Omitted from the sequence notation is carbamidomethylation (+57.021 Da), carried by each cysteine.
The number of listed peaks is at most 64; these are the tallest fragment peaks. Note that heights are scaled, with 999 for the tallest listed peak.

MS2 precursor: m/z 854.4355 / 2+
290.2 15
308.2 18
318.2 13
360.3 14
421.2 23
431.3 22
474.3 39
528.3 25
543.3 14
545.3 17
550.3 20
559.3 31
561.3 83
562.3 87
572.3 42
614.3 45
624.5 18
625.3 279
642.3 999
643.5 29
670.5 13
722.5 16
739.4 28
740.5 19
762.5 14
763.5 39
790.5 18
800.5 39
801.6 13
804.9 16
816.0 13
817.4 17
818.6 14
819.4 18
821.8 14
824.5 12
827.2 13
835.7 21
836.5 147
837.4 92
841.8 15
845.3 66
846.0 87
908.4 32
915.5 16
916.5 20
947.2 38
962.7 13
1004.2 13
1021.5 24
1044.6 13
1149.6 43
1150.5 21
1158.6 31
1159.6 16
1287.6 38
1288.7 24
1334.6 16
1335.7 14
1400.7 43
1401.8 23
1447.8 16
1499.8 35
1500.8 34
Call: HAVIENEDIQGQINK
How sure: 99%
Mods: none | Chemical formula: C72H118N22O26 | Monoisotopic mass: 1706.8588 Da | Explained intensity: 15% | Backbone bonds with an ion: 7 of 14 | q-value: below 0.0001 | Precursor neutral mass: 1706.856 Da | Order taken from the database: H1-A2, N6-D8, G11-K15
Fragment assignments: 559.3 y(5), 800.5 y(7), 1158.6 y(10), 1287.6 y(11), 1400.7 y(12), 1499.8 y(13), 421.2 b(4), 908.4 b(8), 1021.5 b(9), 1149.6 b(10), 801.6 y(7) isotope, 1150.5 b(10) isotope, 1159.6 y(10) isotope, 1288.7 y(11) isotope, 1401.8 y(12) isotope, 1500.8 y(13) isotope

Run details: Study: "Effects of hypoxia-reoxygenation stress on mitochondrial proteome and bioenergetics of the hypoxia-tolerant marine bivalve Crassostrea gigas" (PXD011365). Species: Magallana gigas. The sample was digested using trypsin. MS2 resolution: low (0.5 m/z tolerance).